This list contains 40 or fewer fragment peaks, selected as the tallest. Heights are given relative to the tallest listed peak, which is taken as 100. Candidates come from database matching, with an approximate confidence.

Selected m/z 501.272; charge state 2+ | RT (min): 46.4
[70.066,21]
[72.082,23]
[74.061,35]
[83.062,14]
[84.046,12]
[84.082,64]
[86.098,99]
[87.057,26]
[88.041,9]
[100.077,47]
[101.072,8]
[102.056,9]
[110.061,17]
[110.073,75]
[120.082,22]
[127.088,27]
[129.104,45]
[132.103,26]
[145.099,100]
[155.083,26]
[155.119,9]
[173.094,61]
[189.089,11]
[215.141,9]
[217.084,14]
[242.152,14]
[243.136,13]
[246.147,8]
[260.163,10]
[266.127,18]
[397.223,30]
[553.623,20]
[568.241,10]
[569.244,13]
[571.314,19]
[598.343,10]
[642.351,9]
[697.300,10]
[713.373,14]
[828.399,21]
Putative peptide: KEELAANNL
Confidence in the match: firm
Alternative assignments: none in contention
Mods: none
Theoretical neutral mass: 1000.5189 Da
Share of listed intensity explained: 27%
Backbone bonds with an ion: 4 of 8
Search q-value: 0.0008
Source protein: Protein BEX4 (BEX4, Q9NWD9)
Location: 4-12
Protein's organism: Homo sapiens
Observed mass: 1000.529 Da
Fragment assignments:
  84.046 immonium E-H2O
  84.082 immonium K-NH3
  86.098 immonium L/I
  87.057 immonium N
  102.056 immonium E
  132.103 y1
  246.147 y2
  571.314 b5
  598.343 y6-NH3
  642.351 b6

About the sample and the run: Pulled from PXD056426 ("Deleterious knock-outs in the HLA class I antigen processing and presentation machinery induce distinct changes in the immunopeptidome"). The sample was prepared from Homo sapiens. Sample details: strain: HAP1; material: cultured cells; extract: HLA class I immunopeptides (W6/32 immunoprecipitation). No enzymatic digestion preceded the measurement of these peptides. Instrument and fragmentation method: Q Exactive HF, HCD.